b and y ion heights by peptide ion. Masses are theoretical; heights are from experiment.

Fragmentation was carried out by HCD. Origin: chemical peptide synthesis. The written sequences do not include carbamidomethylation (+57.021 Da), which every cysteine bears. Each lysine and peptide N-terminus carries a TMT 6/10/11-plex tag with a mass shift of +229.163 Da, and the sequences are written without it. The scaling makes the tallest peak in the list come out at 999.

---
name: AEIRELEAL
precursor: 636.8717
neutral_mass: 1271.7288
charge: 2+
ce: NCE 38
m_z: [132.102, 203.139, 301.207, 332.182, 350.221, 414.742, 430.250, 471.285, 535.806, 543.334, 571.324, 730.409, 843.493, 941.562, 972.536, 1070.604, 1141.641]
abundance: [266, 266, 202, 21, 319, 298, 712, 149, 999, 340, 308, 170, 574, 21, 138, 53, 21]
ann: ["y1", "y2", "b1", "y3", "b4++", "b5++", "b2", "b6++", "b7++", "b3", "b8++", "y6", "y7", "b6", "y8", "b7", "b8"]

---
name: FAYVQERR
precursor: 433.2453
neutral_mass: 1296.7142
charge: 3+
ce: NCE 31
m_z: [166.114, 175.119, 230.635, 294.664, 331.220, 344.198, 377.239, 425.730, 448.276, 460.263, 461.249, 562.309, 588.321, 611.339, 687.390, 710.407, 838.466, 850.453, 921.490, 967.509]
abundance: [444, 278, 14, 28, 69, 42, 166, 42, 791, 55, 139, 153, 111, 999, 42, 222, 83, 28, 28, 153]
ann: ["y2++", "y1", "y3++", "y4++", "y2", "y5++", "b1", "y6++", "b2", "y3", "y7++", "b7++", "y4", "b3", "y5", "b4", "b5", "y6", "y7", "b6"]

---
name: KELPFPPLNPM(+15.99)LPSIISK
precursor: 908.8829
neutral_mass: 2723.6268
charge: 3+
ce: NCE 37
m_z: [294.218, 358.739, 376.276, 415.281, 437.284, 463.308, 463.807, 493.826, 537.342, 576.392, 585.868, 587.428, 615.870, 634.394, 689.476, 690.936, 716.471, 747.958, 776.508, 796.484, 826.486, 829.555, 870.002, 873.561, 926.608, 986.645, 1073.676, 1170.729, 1230.733, 1380.865, 1494.908]
abundance: [10, 150, 210, 420, 70, 529, 170, 30, 999, 370, 360, 100, 50, 50, 90, 120, 190, 280, 100, 30, 60, 260, 30, 779, 50, 100, 350, 10, 40, 30, 50]
ann: ["b1++", "b2++", "y1", "b3++", "y6++", "y2", "b4++", "y7++", "b5++", "y3", "b6++", "b1", "y9++", "b7++", "y4", "b8++", "b2", "b9++", "y5", "b10++", "y13++", "b3", "b11++", "y6", "b4", "y7", "b5", "b6", "y9", "b8", "b9"]